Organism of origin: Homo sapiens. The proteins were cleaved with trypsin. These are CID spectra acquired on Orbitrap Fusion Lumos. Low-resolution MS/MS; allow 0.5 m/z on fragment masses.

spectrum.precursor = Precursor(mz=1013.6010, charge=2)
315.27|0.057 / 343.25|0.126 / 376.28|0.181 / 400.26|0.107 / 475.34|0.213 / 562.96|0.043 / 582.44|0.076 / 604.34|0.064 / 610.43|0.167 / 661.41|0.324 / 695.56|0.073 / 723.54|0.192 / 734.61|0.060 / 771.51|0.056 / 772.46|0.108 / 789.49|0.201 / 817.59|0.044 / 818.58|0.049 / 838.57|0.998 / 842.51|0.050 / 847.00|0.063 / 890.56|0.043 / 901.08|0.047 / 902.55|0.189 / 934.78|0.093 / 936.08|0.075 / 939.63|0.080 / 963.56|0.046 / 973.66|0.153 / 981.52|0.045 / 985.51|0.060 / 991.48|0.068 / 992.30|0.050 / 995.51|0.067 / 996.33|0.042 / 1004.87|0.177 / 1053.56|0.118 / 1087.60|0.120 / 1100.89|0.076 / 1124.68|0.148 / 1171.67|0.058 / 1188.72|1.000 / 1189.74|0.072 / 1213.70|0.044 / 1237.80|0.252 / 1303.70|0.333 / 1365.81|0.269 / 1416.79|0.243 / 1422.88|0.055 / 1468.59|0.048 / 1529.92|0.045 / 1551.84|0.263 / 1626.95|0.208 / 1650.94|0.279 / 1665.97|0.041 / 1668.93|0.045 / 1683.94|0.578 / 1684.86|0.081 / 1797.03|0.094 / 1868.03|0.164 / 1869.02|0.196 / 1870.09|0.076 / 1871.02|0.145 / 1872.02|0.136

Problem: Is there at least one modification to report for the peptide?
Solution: Yes, it has a TMT 6/10/11-plex tag on the N-terminus and a TMT 6/10/11-plex tag on K15.

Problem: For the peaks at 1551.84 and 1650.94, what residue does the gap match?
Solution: The step is 99.10; valine (V) has residue mass 99.07 and matches it.

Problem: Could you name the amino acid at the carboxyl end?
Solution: Lysine, written K.

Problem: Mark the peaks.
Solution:
* 376.28 = y1 +K[TMT6plex]
* 475.34 = y2 +V
* 604.34 = y3 +E
* 661.41 = y4 +G
* 789.49 = y5 +Q
* 902.55 = y6 +L
* 973.66 = y7 +A
* 1087.60 = y8 +N
* 1188.72 = y9 +T
* 1303.70 = y10 +D
* 1416.79 = y11 +L
* 1529.92 = y12 +I
* 1626.95 = y13 +P
* 1683.94 = y14 +G
* 842.51 = y14²⁺
* 343.25 = b1 +[TMT6plex]-I
* 400.26 = b2 +G
* 610.43 = b4 +PI
* 723.54 = b5 +L
* 838.57 = b6 +D
* 939.63 = b7 +T
* 1053.56 = b8 +N
* 1124.68 = b9 +A
* 1237.80 = b10 +L
* 1365.81 = b11 +Q
* 1422.88 = b12 +G
* 1551.84 = b13 +E
* 1650.94 = b14 +V
* 771.51 = y5-H2O
* 772.46 = y5-NH3
* 1171.67 = y9-NH3
* 1665.97 = y14-H2O
* 315.27 = a1
* 582.44 = a4
* 695.56 = a5
* 1004.87 = p-H2O²⁺
* 1189.74 = y9 isotope
* 1684.86 = y14 isotope

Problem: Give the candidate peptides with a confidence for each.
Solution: [TMT6plex]-IGPILDTNALQGEVK[TMT6plex]
Posterior probability: 99%

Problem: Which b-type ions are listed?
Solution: b1, b2, b4, b5, b6, b7, b8, b9, b10, b11, b12, b13 and b14.

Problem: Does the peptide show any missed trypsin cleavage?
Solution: None were missed.

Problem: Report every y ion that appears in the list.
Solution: y1, y2, y3, y4, y5, y6, y7, y8, y9, y10, y11, y12, y13 and y14.